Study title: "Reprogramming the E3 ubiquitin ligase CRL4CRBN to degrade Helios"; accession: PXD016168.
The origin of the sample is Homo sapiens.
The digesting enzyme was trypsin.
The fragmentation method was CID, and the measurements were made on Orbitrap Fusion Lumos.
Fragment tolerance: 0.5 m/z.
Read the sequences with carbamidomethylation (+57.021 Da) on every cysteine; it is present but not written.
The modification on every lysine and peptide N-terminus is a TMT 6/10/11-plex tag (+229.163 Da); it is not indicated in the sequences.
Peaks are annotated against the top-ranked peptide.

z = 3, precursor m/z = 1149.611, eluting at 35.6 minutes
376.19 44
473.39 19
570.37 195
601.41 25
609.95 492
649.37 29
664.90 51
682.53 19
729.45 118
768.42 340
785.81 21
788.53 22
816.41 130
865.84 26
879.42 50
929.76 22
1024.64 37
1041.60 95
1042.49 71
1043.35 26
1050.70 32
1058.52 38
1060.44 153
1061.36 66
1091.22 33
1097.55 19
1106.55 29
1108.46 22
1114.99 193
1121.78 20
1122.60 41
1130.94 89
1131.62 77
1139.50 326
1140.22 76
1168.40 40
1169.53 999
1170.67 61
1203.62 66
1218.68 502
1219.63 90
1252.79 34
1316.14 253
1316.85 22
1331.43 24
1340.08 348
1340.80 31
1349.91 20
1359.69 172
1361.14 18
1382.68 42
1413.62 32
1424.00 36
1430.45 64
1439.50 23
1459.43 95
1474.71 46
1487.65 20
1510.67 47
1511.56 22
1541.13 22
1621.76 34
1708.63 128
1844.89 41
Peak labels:
y(1) +K 376.19
y(2) +P 473.39
y(3) +P 570.37
y(5) +PT 768.42
y(7) +QQ 1024.64
y(8) +P 1121.78
y(9) +P 1218.68
y(9)^2+ 609.95
y(11) +QQ 1474.71
y(17)^2+ 1091.22
y(18)^2+ +P 1139.50
y(21)^2+ +PQQ 1316.14
y(22)^2+ +S 1359.69
y(23)^2+ +Q 1424.00
y(24)^2+ +A 1459.43
b(5) 601.41
b(6) +Q 729.45
b(7) +S 816.41
b(9) +PQ 1041.60
b(10) +Q 1169.53
b(16) 1844.89
b(19)^2+ +QQQ 1114.99
b(23)^2+ 1340.08
b(26)^2+ +PTP 1487.65
y(6)-NH3 879.42
y(18)-H2O^2+ or y(18)-NH3^2+ 1130.94
b(10) isotope 1170.67
y(9) isotope 1219.63
Leading candidate: GSGVAQSPQQPPPQQQQQQPPQQPTPPK, near certain, 99%
Molecular formula: C144[13C]8H242N42[15N]2O47; Monoisotopic mass: 3445.8108 Da; Matched intensity: 76%; Bond coverage: 16 of 27; Protein match: Phosphofurin acidic cluster sorting protein 1 (PACS1, Q6VY07); Location: 22-49; Species: Homo sapiens; Stretches of unproven order: G1-V4, P8-Q9, P12-Q16, P24-T25